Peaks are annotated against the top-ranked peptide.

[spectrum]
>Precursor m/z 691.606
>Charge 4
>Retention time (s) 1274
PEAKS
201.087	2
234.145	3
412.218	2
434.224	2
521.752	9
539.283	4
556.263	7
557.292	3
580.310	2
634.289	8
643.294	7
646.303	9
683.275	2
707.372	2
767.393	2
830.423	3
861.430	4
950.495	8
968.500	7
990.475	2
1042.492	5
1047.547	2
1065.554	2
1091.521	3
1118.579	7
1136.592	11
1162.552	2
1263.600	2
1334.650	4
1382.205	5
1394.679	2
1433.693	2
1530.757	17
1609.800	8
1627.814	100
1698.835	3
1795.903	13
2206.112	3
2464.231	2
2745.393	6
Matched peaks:
y2 234.145
y4 434.224
y6 646.303
y8 861.430
y9 990.475
y10 1091.521
y11 1162.552
y12 1263.600
y13 1334.650
y15 1530.757
y16 1627.814
y18 1795.903
y24 2464.231
b2 201.087
b5 557.292
b9 968.500
b10 1065.554
b11 1136.592
y16-18 1609.800
b5-18 539.283
b7-18 707.372
b9-18 950.495
b10-18 1047.547
b11-18 1118.579
p^2 1382.205
int PAKD 412.218
int PAKDPA 580.310
Sequences that fit:
- EAVKEPAKDPAPPVATATESKPDAESK, probability 0.99
Molecular formula: C119H195N31O44 | Intensity explained: 80% | Cleavages seen: 16 of 26 | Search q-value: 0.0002 | Measured neutral mass: 2762.395 Da | Residues the ladder does not order: E1-A2, K4-E5, P6-D9, P13-V14, S20-K21, P22-D23, A24-E25, S26-K27

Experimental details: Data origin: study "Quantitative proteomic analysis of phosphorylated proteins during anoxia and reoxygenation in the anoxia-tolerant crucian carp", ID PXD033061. Biological source: Carassius carassius. Sample details: material: brain; extract: phosphopeptides (TiO2 enrichment). Proteins were proteolysed with trypsin. The mass spectrometer was Q Exactive.